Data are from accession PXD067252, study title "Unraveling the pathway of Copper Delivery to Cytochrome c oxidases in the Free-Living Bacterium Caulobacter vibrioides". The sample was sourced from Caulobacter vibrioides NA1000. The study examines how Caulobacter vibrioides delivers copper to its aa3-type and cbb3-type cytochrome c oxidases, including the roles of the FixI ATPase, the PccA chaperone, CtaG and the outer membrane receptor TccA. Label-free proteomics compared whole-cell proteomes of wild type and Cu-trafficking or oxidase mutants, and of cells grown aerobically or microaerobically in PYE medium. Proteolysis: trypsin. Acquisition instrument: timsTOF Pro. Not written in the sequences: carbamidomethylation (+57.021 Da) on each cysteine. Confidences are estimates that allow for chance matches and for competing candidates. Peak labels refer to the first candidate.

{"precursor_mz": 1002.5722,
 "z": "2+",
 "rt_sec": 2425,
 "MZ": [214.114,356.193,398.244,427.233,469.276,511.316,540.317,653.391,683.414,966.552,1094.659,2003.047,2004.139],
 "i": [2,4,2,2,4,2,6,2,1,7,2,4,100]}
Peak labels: 683.414 y6, 966.552 y8, 1094.659 y9, 214.114 b3, 356.193 b5, 469.276 b6, 540.317 b7, 653.391 b8, 2004.139 prec
ID: AAAAALALAADKPWPQVALR
Match confidence: 90%
PTMs: none | Formula: C92H150N26O24 | Monoisotopic mass: 2003.1316 Da | Matched intensity: 92% | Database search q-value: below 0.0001 | Protein's organism: Caulobacter vibrioides | Measured neutral mass: 2003.130 Da | Order not fixed by the main ion series: A9-D11, P13-W14, P15-R20